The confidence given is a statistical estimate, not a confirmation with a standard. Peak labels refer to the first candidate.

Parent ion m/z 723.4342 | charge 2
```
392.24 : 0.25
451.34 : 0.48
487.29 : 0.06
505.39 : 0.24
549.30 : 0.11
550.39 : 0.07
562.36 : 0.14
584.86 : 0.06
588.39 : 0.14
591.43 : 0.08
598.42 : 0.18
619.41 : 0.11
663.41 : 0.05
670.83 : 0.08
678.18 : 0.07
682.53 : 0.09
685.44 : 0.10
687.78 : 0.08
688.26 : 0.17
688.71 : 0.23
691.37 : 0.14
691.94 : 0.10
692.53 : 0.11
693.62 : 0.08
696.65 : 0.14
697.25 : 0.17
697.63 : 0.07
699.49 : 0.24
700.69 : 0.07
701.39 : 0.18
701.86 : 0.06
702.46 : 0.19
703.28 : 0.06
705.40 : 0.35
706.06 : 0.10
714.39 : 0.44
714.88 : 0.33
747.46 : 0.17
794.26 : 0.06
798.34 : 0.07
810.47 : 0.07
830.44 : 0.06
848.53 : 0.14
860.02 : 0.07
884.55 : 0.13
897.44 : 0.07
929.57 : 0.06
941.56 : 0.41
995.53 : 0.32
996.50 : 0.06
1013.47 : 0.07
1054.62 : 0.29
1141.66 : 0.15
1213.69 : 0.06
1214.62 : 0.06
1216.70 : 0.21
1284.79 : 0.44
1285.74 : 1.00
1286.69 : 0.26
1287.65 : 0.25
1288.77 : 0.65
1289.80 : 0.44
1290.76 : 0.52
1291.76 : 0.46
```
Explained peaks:
451.34  y1
487.29  b2-H2O
505.39  b2
562.36  b3
598.42  y2
682.53  y3-NH3
699.49  y3
714.39  precursor-H2O²⁺
747.46  b5
830.44  b6-H2O
848.53  b6
884.55  y5
941.56  y6
995.53  b7
996.50  b7 isotope
Likeliest peptide: [TMTpro]-LSGQGTFK[TMTpro]
Estimated probability: 0.75
Not ruled out: [TMTpro]-SLGQGTFK[TMTpro] (0.15)

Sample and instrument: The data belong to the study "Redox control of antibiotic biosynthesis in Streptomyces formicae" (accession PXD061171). The sample is from Streptomyces formicae. Sample details: material: whole-cell biomass; medium: SFM agar; time: 5 days growth. The proteins were cleaved with trypsin. The instrument was Orbitrap Eclipse, and the fragmentation method was CID. Fragments were measured at unit resolution, so match them within 0.5 m/z.